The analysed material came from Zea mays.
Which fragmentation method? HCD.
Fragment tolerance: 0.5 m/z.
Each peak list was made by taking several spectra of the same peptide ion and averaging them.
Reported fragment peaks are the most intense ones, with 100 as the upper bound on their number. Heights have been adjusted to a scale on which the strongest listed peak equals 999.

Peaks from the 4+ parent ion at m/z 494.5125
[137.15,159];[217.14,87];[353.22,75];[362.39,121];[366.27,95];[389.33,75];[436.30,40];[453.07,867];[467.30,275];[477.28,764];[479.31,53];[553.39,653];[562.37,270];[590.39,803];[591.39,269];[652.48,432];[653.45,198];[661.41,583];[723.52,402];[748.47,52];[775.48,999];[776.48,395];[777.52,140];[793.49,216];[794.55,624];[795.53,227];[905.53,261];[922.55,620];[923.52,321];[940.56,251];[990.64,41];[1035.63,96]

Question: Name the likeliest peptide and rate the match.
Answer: ELDHLANFLQAAVDYKK
Match confidence: almost certain

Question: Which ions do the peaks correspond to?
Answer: 553.39 y4 | 652.48 y5 | 723.52 y6 | 362.39 y6++ | 794.55 y7 | 922.55 y8 | 1035.63 y9 | 793.49 b7 | 940.56 b8 | 905.53 y8-NH3 | 477.28 b4-H2O | 590.39 b5-H2O | 661.41 b6-H2O | 775.48 b7-H2O | 467.30 a4 | 653.45 y5 isotope | 776.48 b7-H2O isotope | 795.53 y7 isotope | 923.52 y8 isotope

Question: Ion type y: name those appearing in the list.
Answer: y4, y5, y6, y7, y8 and y9.